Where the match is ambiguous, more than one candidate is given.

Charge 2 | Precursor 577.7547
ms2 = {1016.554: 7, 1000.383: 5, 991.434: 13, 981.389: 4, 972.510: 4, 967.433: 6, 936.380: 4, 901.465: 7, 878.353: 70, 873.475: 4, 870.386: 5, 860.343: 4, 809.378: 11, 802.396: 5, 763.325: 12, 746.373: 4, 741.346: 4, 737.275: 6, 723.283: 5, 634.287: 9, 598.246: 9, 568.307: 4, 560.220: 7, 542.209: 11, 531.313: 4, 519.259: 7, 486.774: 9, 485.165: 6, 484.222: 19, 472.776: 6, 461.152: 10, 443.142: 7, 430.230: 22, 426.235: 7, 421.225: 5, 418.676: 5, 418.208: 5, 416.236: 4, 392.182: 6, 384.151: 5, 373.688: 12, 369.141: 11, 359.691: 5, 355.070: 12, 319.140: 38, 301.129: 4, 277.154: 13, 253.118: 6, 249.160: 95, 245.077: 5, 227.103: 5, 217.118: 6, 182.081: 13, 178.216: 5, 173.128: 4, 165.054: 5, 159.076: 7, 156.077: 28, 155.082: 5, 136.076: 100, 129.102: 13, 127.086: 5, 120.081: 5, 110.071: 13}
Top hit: YLDEDTVYH 0.99
Molecular formula: C52H71N11O19
Intensity explained: 57%
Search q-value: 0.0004
Observed mass: 1153.495 Da
Stretches of unproven order: none
Assigned peaks:
imm(Y): 136.076
a_2: 249.160
y_7: 878.353
y_2: 319.140
y_1: 156.077
b_2: 277.154
imm(H): 110.071
y_8: 991.434
y_6: 763.325
int(DEDT): 461.152
y_5: 634.287
y_4: 519.259
b_3: 392.182
y_3: 418.208
int(DE): 245.077
y_7-H2O: 860.343
y_2-H2O: 301.129

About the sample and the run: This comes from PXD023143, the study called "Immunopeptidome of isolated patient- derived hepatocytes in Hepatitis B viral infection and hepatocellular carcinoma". The biological source of the sample is Homo sapiens. The sample: extract: HLA-I bound peptides (immunoprecipitation). Was there a digestion step? No, the peptides were measured without protease treatment. The peptide ions were fragmented by HCD; the mass spectrometer was Orbitrap Fusion Lumos.